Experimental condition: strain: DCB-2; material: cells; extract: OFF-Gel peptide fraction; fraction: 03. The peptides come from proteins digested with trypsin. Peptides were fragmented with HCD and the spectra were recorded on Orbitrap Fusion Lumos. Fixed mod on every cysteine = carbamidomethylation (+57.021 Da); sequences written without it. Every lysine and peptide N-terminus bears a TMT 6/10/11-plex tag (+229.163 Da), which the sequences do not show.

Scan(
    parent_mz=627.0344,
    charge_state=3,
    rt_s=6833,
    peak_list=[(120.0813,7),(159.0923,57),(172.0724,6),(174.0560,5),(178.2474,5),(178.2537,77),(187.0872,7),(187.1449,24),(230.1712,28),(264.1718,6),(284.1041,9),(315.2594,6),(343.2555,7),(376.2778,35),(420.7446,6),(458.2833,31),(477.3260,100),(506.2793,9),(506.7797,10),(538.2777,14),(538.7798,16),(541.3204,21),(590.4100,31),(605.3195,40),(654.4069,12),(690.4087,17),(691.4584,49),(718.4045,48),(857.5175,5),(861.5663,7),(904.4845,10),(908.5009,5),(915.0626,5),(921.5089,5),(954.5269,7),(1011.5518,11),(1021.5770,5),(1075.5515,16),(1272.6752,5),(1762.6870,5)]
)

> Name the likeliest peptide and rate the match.
* IDM[+15.9949]IWNGLTITK, confident

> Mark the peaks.
- y2, 477.3260
- Imm-W, 159.0923
- y4, 691.4584
- b4, 718.4045
- b3, 605.3195
- y1, 376.2778
- b2, 458.2833
- y3, 590.4100
- intact tag, 230.1712
- b3-CH4SO, 541.3204
- a4, 690.4087
- b7, 1075.5515
- b4-CH4SO, 654.4069
- b7-CH4SO, 1011.5518
- b5, 904.4845
- b1, 343.2555
- y6, 861.5663
- b6-CH4SO, 954.5269
- a1, 315.2594
- internal-NG, 172.0724

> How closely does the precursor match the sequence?
Theory gives m/z 627.0303; the error is then +6.5 ppm.

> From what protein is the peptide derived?
Extracellular solute-binding protein family 3 (Dhaf_4550, B8FWQ3), residues 107 to 118.

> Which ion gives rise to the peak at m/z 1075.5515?
The peak at m/z 1075.5515 is the ion b7, which here means the first 7 residues (IDMIWNG), charge 1+.

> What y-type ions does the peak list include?
y1, y2, y3, y4 and y6.